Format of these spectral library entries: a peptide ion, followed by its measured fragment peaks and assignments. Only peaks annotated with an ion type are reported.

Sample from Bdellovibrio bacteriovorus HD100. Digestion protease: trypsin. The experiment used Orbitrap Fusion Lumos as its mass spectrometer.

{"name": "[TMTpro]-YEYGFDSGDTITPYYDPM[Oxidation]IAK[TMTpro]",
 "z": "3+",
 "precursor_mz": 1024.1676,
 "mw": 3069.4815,
 "m_z": [440.268, 451.320, 483.187, 522.355, 539.212, 597.319, 635.439, 760.384, 815.530, 817.404, 879.528, 964.472, 1079.501, 1417.731],
 "rel_int": [39, 54, 26, 100, 46, 40, 45, 55, 61, 30, 78, 25, 47, 27],
 "annotation": ["y5++", "y1", "int. YGFD", "y2", "int. PYYD", "b2", "y3", "b3", "y5-CH4SO", "b4", "y5", "b5", "b6", "y9"]}
Conf.: secure, 99%

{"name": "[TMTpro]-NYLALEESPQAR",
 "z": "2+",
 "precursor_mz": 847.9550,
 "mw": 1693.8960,
 "m_z": [305.215, 419.256, 471.265, 558.297, 582.321, 687.339, 695.408, 766.445, 1000.500, 1113.580, 1137.609, 1276.652, 1277.647],
 "rel_int": [31, 100, 36, 99, 54, 45, 31, 40, 35, 36, 43, 34, 52],
 "annotation": ["cleaved tag", "b1", "y4", "y5", "b2", "y6", "b3", "b4", "y9", "y10", "b7", "y11", "y11 13C"]}
Conf.: secure, 99%

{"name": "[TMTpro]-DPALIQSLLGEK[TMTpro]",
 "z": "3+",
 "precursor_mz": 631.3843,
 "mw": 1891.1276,
 "m_z": [198.087, 216.097, 242.150, 305.213, 311.171, 329.182, 420.241, 451.320, 580.362, 588.331, 637.383, 673.421, 701.415, 750.467, 814.498, 950.583, 1011.578],
 "rel_int": [11, 3, 5, 3, 14, 4, 18, 21, 12, 37, 60, 6, 100, 24, 37, 4, 11],
 "annotation": ["int. QS-H2O", "int. QS", "int. IQ", "cleaved tag", "int. IQS-H2O", "int. IQS", "b1", "y1", "y2", "b3", "y3", "a4", "b4", "y4", "b5", "y6", "b7-H2O"]}
Conf.: secure, 99%

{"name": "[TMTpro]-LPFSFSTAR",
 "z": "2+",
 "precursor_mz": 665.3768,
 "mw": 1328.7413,
 "m_z": [229.129, 246.156, 305.214, 332.161, 390.304, 418.298, 479.229, 566.261, 662.419, 668.336, 731.442, 749.452, 815.398, 894.449, 895.429, 912.455, 983.556],
 "rel_int": [6, 5, 32, 8, 37, 76, 6, 5, 14, 5, 7, 14, 5, 6, 17, 100, 5],
 "annotation": ["y2-NH3", "y2", "cleaved tag", "int. PFS", "a1", "b1", "int. PFSF", "int. PFSFS", "b3", "y6", "b4-H2O", "b4", "y7", "y8-H2O", "y8-NH3", "y8", "b6"]}
Conf.: secure, 99%